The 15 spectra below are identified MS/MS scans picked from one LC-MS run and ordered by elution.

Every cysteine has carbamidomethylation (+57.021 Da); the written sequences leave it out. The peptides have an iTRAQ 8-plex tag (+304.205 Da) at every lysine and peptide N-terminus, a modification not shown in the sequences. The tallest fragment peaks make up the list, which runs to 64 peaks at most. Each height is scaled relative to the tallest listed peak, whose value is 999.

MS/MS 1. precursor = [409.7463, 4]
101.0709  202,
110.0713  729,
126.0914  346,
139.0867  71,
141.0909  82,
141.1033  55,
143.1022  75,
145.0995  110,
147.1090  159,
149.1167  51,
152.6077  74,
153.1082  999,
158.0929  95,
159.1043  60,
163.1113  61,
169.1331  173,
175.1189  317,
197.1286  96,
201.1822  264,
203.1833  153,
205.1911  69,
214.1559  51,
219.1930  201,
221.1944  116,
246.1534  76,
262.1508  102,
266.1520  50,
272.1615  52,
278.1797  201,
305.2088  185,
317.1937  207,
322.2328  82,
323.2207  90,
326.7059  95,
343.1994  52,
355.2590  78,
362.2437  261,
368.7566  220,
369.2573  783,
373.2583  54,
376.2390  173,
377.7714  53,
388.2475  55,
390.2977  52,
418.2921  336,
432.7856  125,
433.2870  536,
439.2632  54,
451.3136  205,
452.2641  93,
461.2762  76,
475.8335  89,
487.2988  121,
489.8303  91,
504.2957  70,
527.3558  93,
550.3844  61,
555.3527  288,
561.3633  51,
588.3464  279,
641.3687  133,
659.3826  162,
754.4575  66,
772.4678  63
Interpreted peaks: 110.0713 (immonium H), 278.1797 (b2++), 305.2088 (whole tag), 326.7059 (b3++), 376.2390 (b4++), 390.2977 (a1+), 418.2921 (b1+), 451.3136 (y1+), 461.2762 (b6-H2O++), 527.3558 (a2+), 550.3844 (y2+), 555.3527 (b2+)
Putative peptide: IHPVSTM[Oxidation]VK
Certainty: 99%
Monoisotopic mass: 1634.9639 Da
Precursor error: -4.8 ppm
Species: Capra hircus

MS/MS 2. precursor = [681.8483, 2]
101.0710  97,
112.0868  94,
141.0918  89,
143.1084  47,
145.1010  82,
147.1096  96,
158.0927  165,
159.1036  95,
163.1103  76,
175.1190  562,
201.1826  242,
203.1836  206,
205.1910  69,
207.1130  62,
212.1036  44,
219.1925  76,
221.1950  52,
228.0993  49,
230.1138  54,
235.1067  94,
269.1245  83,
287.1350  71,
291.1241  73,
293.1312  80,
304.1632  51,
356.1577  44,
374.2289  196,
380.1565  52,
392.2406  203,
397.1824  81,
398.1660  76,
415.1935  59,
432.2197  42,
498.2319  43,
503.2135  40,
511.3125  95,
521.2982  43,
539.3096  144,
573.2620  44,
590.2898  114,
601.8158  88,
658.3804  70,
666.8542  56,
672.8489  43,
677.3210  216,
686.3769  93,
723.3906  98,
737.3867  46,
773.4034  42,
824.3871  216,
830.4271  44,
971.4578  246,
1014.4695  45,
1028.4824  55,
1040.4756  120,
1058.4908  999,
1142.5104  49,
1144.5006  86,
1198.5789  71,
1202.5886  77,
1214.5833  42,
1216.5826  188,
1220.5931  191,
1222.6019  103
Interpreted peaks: 101.0710 (immonium Q), 112.0868 (immonium R-NH3), 158.0927 (y1-NH3+), 175.1190 (y1+), 287.1350 (y2-NH3+), 304.1632 (y2+), 392.2406 (b1+), 415.1935 (y3-NH3+), 432.2197 (y3+), 511.3125 (a2+), 521.2982 (b2-H2O+), 539.3096 (b2+), 573.2620 (y5-NH3+), 590.2898 (y5+), 658.3804 (a3+), 672.8489 (precursor-H2O++), 677.3210 (y6+), 686.3769 (b3+), 773.4034 (b4+), 824.3871 (y7+), 830.4271 (b5+), 971.4578 (y8+)
Putative peptide: SFFSGTQER
Certainty: 99%
Monoisotopic mass: 1361.6882 Da
Precursor error: -4.5 ppm

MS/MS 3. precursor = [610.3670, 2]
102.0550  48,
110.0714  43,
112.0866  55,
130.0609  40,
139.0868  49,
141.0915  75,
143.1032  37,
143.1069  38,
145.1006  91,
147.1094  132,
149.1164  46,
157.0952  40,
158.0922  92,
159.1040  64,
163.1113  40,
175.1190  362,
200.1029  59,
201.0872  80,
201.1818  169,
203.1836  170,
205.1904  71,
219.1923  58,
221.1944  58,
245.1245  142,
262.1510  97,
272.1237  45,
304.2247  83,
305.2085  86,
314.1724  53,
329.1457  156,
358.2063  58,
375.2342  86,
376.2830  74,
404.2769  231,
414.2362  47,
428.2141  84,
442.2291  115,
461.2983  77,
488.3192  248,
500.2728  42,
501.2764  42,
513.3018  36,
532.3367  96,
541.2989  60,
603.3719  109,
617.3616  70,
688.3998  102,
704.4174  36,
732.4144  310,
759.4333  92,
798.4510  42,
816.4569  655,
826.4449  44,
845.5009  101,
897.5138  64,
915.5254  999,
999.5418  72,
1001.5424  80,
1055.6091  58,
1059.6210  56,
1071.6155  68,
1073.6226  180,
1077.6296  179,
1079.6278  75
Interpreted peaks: 102.0550 (immonium E), 112.0866 (immonium R-NH3), 158.0922 (y1-NH3+), 175.1190 (y1+), 200.1029 (int. GAA), 201.0872 (int. AE), 245.1245 (y2-NH3+), 262.1510 (y2+), 272.1237 (int. AAE), 314.1724 (int. AEI), 329.1457 (int. GAAE), 358.2063 (y3-NH3+), 375.2342 (y3+), 376.2830 (a1+), 404.2769 (b1+), 461.2983 (b2+), 488.3192 (y4+), 532.3367 (b3+), 603.3719 (b4+), 617.3616 (y5+), 688.3998 (y6+), 704.4174 (a5+), 732.4144 (b5+), 759.4333 (y7+), 798.4510 (y8-H2O+), 816.4569 (y8+), 845.5009 (b6+)
Putative peptide: VGAAEIISR
Certainty: 99%
Monoisotopic mass: 1218.7239 Da
Precursor error: -3.6 ppm

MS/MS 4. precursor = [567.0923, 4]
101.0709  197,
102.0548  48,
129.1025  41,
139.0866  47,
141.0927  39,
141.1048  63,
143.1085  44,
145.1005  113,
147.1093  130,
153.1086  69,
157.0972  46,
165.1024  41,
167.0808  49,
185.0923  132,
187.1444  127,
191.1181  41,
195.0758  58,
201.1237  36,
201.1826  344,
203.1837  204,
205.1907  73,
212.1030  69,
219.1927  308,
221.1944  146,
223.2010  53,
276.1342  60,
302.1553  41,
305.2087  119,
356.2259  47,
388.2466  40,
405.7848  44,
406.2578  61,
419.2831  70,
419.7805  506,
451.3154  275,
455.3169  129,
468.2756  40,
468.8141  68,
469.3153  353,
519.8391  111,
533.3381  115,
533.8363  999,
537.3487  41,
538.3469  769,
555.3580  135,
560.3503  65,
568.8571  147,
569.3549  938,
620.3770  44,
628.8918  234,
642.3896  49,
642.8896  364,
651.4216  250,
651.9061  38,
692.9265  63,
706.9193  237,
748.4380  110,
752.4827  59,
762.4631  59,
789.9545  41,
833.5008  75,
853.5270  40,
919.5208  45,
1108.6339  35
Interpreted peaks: 101.0709 (immonium Q), 102.0548 (immonium E), 201.1237 (int. IS), 276.1342 (int. FQ), 305.2087 (whole tag), 406.2578 (b1+), 419.7805 (b2++), 451.3154 (y1+), 469.3153 (b3++), 533.8363 (b4++), 538.3469 (y2+), 560.3503 (b5-H2O++), 569.3549 (b5++), 642.8896 (b6++), 706.9193 (b7++), 748.4380 (b8-H2O++), 752.4827 (y4+), 853.5270 (y5+)
Putative peptide: TKVEAFQTTISK
Certainty: 99%
Monoisotopic mass: 2264.3508 Da
Precursor error: -4.7 ppm
Species: Capra hircus

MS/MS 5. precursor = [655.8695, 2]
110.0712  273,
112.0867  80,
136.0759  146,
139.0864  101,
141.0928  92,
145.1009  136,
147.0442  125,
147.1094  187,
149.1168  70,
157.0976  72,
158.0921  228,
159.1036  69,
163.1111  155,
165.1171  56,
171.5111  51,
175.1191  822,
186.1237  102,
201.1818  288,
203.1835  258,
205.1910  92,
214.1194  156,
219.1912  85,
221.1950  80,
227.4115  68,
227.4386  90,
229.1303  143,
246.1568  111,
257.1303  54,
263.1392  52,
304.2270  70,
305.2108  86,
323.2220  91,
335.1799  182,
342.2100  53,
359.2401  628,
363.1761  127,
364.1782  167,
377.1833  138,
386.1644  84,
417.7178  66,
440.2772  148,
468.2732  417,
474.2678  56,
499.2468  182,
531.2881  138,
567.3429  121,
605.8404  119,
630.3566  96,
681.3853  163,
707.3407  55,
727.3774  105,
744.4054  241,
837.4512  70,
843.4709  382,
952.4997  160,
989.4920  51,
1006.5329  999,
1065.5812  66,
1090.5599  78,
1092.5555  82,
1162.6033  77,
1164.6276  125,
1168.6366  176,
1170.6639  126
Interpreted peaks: 112.0867 (immonium R-NH3), 136.0759 (immonium Y), 157.0976 (int. VG), 158.0921 (y1-NH3+), 175.1191 (y1+), 186.1237 (int. VN-CO), 214.1194 (int. VN), 229.1303 (y2-NH3+), 246.1568 (y2+), 305.2108 (whole tag), 342.2100 (y3-NH3+), 359.2401 (y3+), 386.1644 (int. NVGD), 440.2772 (a1+), 468.2732 (b1+), 474.2678 (y4+), 531.2881 (y5+), 567.3429 (b2+), 630.3566 (y6+), 681.3853 (b3+), 727.3774 (y7-NH3+), 744.4054 (y7+), 843.4709 (y8+), 952.4997 (b6+), 1065.5812 (b7+)
Putative peptide: YVNVGDLAR
Certainty: 99%
Monoisotopic mass: 1309.7297 Da
Precursor error: -4.0 ppm
Species: Capra hircus

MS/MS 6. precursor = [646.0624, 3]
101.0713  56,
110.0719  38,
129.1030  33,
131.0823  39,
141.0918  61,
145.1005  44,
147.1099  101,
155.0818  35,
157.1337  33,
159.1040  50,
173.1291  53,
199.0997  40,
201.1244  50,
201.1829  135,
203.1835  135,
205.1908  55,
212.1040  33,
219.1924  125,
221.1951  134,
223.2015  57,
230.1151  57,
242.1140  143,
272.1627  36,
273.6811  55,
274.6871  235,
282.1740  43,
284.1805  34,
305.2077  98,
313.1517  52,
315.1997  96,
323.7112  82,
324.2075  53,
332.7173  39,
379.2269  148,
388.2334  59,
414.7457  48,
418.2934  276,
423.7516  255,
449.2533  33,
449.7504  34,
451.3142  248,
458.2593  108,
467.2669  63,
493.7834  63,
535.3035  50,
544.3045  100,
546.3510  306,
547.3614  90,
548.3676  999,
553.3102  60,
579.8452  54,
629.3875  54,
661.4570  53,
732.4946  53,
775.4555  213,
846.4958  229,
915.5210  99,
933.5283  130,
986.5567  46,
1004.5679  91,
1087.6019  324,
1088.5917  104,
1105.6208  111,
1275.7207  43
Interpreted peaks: 101.0713 (immonium Q), 173.1291 (int. TV-CO), 201.1244 (int. TV), 212.1040 (int. QT-H2O), 230.1151 (int. QT), 274.6871 (y2++), 418.2934 (b1+), 451.3142 (y1+), 546.3510 (b2+), 548.3676 (y2+), 629.3875 (b3-H2O+), 661.4570 (y3+), 732.4946 (y4+), 775.4555 (b4+), 846.4958 (b5+), 915.5210 (b6-H2O+), 933.5283 (b6+), 986.5567 (b7-H2O+), 1004.5679 (b7+), 1087.6019 (b8-H2O+), 1088.5917 (b8-NH3+), 1105.6208 (b8+), 1275.7207 (b10+)
Putative peptide: LQTQASATVAIPK
Certainty: 99%
Monoisotopic mass: 1935.1614 Da
Precursor error: +2.0 ppm

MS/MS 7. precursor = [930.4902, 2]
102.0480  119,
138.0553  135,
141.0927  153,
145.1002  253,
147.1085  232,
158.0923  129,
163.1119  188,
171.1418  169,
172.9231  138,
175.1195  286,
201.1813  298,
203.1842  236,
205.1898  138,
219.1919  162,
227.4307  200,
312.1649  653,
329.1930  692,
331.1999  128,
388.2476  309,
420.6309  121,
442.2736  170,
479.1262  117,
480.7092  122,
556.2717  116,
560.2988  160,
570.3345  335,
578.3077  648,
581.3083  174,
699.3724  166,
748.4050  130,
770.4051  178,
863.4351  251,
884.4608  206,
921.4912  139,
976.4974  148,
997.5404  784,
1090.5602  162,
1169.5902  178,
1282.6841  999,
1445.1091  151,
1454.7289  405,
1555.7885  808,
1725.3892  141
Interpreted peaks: 158.0923 (y1-NH3+), 175.1195 (y1+), 312.1649 (y3-NH3+), 329.1930 (y3+), 442.2736 (y4+), 560.2988 (b3-H2O+), 570.3345 (y5+), 578.3077 (b3+), 699.3724 (y6+), 748.4050 (b5+), 770.4051 (y7+), 863.4351 (b6+), 884.4608 (y8+), 921.4912 (precursor-H2O++), 997.5404 (y9+), 1090.5602 (b8+), 1169.5902 (y11+), 1282.6841 (y12+), 1454.7289 (y14+)
Putative peptide: TGDLGDINAEQLPGR
Certainty: 99%
Monoisotopic mass: 1858.9692 Da
Precursor error: -1.8 ppm

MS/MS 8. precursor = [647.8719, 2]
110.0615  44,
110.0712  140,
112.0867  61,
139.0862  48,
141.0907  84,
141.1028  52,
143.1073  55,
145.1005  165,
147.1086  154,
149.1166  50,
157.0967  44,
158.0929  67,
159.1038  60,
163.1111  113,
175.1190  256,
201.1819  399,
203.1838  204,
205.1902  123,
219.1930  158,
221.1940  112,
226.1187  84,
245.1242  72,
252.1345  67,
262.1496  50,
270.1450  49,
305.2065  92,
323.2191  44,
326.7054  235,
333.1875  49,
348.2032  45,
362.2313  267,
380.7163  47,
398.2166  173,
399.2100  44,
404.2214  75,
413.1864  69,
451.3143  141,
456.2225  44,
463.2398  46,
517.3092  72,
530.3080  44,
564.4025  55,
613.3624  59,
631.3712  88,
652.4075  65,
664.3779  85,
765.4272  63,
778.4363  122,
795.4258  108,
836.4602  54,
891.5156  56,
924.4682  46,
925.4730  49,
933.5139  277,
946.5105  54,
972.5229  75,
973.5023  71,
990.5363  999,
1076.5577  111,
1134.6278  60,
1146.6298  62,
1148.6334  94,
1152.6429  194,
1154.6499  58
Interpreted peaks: 112.0867 (immonium R-NH3), 158.0929 (y1-NH3+), 175.1190 (y1+), 245.1242 (y2-NH3+), 252.1345 (int. PAT-H2O), 262.1496 (y2+), 270.1450 (int. PAT), 333.1875 (y3+), 362.2313 (b1+), 404.2214 (y4+), 517.3092 (y5+), 613.3624 (b4-H2O+), 631.3712 (b4+), 664.3779 (y6+), 765.4272 (y7+), 778.4363 (b5+), 836.4602 (y8+), 891.5156 (b6+), 933.5139 (y9+)
Putative peptide: GPATFLAASR
Certainty: 99%
Monoisotopic mass: 1293.7348 Da
Precursor error: -4.3 ppm

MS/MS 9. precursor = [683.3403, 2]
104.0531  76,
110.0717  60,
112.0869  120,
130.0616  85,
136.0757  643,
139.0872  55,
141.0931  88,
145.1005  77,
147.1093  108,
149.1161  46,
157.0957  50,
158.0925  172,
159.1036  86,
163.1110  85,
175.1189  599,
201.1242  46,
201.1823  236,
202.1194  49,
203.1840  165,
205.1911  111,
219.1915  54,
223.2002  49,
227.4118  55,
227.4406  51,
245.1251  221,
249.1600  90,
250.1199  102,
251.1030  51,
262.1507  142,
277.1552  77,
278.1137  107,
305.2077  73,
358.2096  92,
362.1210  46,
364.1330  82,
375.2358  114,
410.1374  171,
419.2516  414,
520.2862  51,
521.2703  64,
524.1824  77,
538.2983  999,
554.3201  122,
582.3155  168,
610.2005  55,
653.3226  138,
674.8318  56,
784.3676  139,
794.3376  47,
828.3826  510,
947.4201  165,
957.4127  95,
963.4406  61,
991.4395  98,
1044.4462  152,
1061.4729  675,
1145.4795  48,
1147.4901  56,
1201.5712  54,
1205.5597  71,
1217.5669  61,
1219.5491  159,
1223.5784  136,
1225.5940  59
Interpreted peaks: 104.0531 (immonium M), 112.0869 (immonium R-NH3), 136.0757 (immonium Y), 158.0925 (y1-NH3+), 175.1189 (y1+), 201.1242 (int. LS), 245.1251 (y2-NH3+), 249.1600 (int. YL-CO), 262.1507 (y2+), 277.1552 (int. YL), 358.2096 (y3-NH3+), 375.2358 (y3+), 410.1374 (int. YMD), 419.2516 (b1+), 520.2862 (y4-H2O+), 521.2703 (y4-NH3+), 538.2983 (y4+), 554.3201 (a2+), 582.3155 (b2+), 653.3226 (y5+), 674.8318 (precursor-NH3++), 784.3676 (y6+), 828.3826 (b4+), 947.4201 (y7+), 991.4395 (b5+)
Putative peptide: NYMDYLSR
Certainty: 99%
Monoisotopic mass: 1364.6701 Da
Precursor error: -3.0 ppm

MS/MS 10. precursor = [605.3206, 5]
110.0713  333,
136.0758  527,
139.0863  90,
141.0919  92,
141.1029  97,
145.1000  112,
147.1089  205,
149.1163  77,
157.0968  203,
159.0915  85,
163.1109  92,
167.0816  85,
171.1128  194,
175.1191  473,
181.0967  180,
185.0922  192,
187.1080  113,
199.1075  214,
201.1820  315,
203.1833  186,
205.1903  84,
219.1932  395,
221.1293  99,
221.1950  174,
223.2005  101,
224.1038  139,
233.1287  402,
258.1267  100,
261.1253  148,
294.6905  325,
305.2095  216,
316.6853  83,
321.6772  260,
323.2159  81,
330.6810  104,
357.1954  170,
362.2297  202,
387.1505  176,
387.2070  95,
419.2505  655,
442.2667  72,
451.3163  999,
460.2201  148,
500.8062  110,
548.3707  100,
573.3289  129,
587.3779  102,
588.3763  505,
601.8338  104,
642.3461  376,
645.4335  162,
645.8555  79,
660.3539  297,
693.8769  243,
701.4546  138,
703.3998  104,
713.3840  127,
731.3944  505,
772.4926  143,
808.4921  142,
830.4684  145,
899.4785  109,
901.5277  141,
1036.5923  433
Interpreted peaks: 110.0713 (immonium H), 136.0758 (immonium Y), 157.0968 (int. SP-CO), 167.0816 (int. SP-H2O), 171.1128 (int. AV), 181.0967 (int. PT-H2O), 185.0922 (int. SP), 187.1080 (int. VS), 199.1075 (int. PT), 294.6905 (y2++), 305.2095 (whole tag), 362.2297 (b1+), 387.1505 (int. PSSD), 419.2505 (b2+), 442.2667 (y5-H2O++), 451.3163 (y1+), 500.8062 (y6++), 573.3289 (b4+), 588.3763 (y2+), 601.8338 (y8++), 642.3461 (b5-H2O+), 660.3539 (b5+), 693.8769 (y10++), 701.4546 (y3+), 703.3998 (a6+), 713.3840 (b6-H2O+), 731.3944 (b6+), 772.4926 (y4+), 830.4684 (b7+), 899.4785 (b8-H2O+), 901.5277 (y5+)
Putative peptide: GGPGSAVSPYPTFNPSSDVEALHK
Certainty: 99%
Monoisotopic mass: 3021.5657 Da
Precursor error: +0.3 ppm

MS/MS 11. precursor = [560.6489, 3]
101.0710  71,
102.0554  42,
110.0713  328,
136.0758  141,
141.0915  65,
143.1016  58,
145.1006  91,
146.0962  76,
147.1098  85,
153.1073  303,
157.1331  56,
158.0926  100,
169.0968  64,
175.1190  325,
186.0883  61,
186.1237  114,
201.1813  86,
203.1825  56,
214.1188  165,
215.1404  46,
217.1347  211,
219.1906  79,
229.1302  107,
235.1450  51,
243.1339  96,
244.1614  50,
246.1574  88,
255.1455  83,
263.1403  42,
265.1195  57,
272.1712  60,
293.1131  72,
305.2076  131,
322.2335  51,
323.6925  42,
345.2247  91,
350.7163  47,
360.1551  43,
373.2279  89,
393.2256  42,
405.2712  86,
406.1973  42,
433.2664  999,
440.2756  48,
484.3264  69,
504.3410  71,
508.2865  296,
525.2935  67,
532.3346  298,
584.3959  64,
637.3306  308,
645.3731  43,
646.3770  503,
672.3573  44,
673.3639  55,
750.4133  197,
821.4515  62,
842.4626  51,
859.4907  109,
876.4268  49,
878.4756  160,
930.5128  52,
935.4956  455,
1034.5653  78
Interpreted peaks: 101.0710 (immonium Q), 102.0554 (immonium E), 136.0758 (immonium Y), 158.0926 (y1-NH3+), 175.1190 (y1+), 186.0883 (int. GGA), 186.1237 (int. VN-CO), 214.1188 (int. VN), 215.1404 (int. LE-CO), 229.1302 (y2-NH3+), 235.1450 (int. YV-CO), 243.1339 (int. LE), 246.1574 (y2+), 263.1403 (int. YV), 265.1195 (int. EY-CO), 293.1131 (int. EY), 345.2247 (y3+), 405.2712 (a1+), 406.1973 (int. LEY), 433.2664 (b1+), 504.3410 (a2+), 508.2865 (y4+), 532.3346 (b2+), 637.3306 (y5+), 646.3770 (b3+), 750.4133 (y6+), 821.4515 (y7+), 842.4626 (b6-NH3+), 859.4907 (b6+), 878.4756 (y8+), 935.4956 (y9+), 1034.5653 (y10+)
Putative peptide: QVNVGGALEYVAR
Certainty: 99%
Monoisotopic mass: 1678.9309 Da
Precursor error: -3.6 ppm

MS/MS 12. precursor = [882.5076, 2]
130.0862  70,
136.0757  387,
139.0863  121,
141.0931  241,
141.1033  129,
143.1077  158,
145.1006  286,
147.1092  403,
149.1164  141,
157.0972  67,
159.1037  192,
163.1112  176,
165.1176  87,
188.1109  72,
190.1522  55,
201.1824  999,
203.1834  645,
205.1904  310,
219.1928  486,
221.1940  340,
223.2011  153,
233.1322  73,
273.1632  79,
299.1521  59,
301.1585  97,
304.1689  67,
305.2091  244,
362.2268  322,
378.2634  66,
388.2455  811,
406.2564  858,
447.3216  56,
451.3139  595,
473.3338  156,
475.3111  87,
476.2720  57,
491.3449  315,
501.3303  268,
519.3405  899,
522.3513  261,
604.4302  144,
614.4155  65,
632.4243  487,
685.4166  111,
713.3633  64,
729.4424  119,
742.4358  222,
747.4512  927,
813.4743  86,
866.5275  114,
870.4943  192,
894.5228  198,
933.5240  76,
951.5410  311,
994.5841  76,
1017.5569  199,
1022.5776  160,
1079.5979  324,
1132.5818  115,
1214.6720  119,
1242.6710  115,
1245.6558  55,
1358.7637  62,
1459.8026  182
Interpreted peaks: 136.0757 (immonium Y), 305.2091 (whole tag), 378.2634 (a1+), 406.2564 (b1+), 451.3139 (y1+), 491.3449 (a2+), 501.3303 (b2-H2O+), 519.3405 (b2+), 522.3513 (y2+), 604.4302 (a3+), 614.4155 (b3-H2O+), 632.4243 (b3+), 685.4166 (y3+), 729.4424 (b4-H2O+), 742.4358 (y4+), 747.4512 (b4+), 813.4743 (y5+), 866.5275 (a5+), 870.4943 (y6+), 894.5228 (b5+), 933.5240 (b6-H2O+), 951.5410 (b6+), 994.5841 (a7+), 1017.5569 (y7+), 1022.5776 (b7+), 1079.5979 (b8+), 1132.5818 (y8+), 1214.6720 (a9+), 1242.6710 (b9+), 1245.6558 (y9+), 1358.7637 (y10+)
Putative peptide: TLIDFGAGYAK
Certainty: 99%
Monoisotopic mass: 1763.0079 Da
Precursor error: -4.1 ppm

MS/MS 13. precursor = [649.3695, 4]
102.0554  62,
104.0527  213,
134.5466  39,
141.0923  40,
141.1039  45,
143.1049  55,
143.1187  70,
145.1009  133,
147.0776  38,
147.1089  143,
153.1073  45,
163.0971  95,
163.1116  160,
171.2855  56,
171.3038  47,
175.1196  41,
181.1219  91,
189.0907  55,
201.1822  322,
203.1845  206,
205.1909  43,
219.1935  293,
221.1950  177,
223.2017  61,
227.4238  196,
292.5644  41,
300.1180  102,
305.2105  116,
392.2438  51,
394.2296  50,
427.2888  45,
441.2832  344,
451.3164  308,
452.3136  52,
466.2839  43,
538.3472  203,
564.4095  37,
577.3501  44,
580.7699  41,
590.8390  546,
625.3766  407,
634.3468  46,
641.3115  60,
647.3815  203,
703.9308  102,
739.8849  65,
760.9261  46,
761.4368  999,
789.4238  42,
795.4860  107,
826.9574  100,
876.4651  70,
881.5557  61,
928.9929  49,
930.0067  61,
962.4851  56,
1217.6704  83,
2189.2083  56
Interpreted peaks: 104.0527 (immonium M), 300.1180 (int. PSD), 305.2105 (whole tag), 392.2438 (b1+), 441.2832 (b3++), 451.3164 (y1+), 538.3472 (y2+), 590.8390 (b6++), 625.3766 (y3+), 641.3115 (int. PSDLLD), 647.3815 (b7++), 703.9308 (b8++), 761.4368 (b9++), 795.4860 (y5+), 826.9574 (b10++), 881.5557 (b3+), 928.9929 (b12++)
Putative peptide: SGKPSDLLDMFGISSK
Certainty: 99%
Monoisotopic mass: 2593.4554 Da
Precursor error: -2.5 ppm
Species: Capra hircus

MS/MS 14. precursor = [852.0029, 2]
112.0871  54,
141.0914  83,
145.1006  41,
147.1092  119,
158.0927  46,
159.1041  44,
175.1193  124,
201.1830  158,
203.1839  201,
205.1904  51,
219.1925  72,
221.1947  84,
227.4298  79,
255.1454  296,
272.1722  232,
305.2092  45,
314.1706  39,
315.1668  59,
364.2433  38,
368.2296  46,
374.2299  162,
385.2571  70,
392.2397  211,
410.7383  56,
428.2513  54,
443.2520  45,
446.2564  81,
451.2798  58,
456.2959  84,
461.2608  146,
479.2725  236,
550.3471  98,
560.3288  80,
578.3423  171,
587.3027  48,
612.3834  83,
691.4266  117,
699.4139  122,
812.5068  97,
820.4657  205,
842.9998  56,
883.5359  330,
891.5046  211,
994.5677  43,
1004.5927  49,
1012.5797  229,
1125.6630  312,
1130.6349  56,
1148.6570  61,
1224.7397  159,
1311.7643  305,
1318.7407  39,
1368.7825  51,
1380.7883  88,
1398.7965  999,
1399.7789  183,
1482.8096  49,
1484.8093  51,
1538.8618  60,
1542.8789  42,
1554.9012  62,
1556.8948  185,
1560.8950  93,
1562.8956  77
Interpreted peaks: 112.0871 (immonium R-NH3), 158.0927 (y1-NH3+), 175.1193 (y1+), 255.1454 (y2-NH3+), 272.1722 (y2+), 314.1706 (int. LEA), 315.1668 (int. SGVA), 364.2433 (a1+), 368.2296 (y3-NH3+), 385.2571 (y3+), 392.2397 (b1+), 451.2798 (a2+), 456.2959 (y4+), 461.2608 (b2-H2O+), 479.2725 (b2+), 550.3471 (a3+), 560.3288 (b3-H2O+), 578.3423 (b3+), 612.3834 (y6+), 691.4266 (b4+), 699.4139 (y7+), 812.5068 (y8+), 820.4657 (b5+), 842.9998 (precursor-H2O++), 883.5359 (y9+), 891.5046 (b6+), 994.5677 (y10-H2O+), 1004.5927 (b7+), 1012.5797 (y10+), 1125.6630 (y11+), 1130.6349 (b9-H2O+), 1148.6570 (b9+), 1224.7397 (y12+), 1311.7643 (y13+), 1318.7407 (b11+)
Putative peptide: SSVLEALSGVALPR
Certainty: 99%
Monoisotopic mass: 1701.9932 Da
Precursor error: -1.1 ppm

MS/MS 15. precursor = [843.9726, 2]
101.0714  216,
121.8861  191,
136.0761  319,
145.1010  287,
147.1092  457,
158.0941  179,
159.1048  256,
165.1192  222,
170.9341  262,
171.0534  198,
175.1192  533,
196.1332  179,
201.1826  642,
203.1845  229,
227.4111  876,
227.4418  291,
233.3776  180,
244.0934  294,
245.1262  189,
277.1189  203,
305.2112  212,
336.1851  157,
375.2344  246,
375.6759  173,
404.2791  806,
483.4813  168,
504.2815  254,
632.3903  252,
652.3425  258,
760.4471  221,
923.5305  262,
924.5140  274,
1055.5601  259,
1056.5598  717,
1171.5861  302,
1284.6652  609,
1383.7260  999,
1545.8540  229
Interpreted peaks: 101.0714 (immonium Q), 136.0761 (immonium Y), 158.0941 (y1-NH3+), 175.1192 (y1+), 245.1262 (y2-NH3+), 305.2112 (whole tag), 375.2344 (y3+), 404.2791 (b1+), 504.2815 (y4+), 632.3903 (b3+), 760.4471 (b4+), 923.5305 (b5+), 1055.5601 (y8+)
Putative peptide: VLDQYIFELSR
Certainty: 99%
Monoisotopic mass: 1685.9295 Da
Precursor error: +0.7 ppm

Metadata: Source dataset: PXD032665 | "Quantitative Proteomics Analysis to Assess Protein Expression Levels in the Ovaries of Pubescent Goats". Sample species: Capra hircus. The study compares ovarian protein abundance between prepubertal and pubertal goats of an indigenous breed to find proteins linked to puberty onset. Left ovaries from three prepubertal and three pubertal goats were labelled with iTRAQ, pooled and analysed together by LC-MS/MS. Digestion of the proteins employed trypsin. These spectra were measured on Q Exactive HF.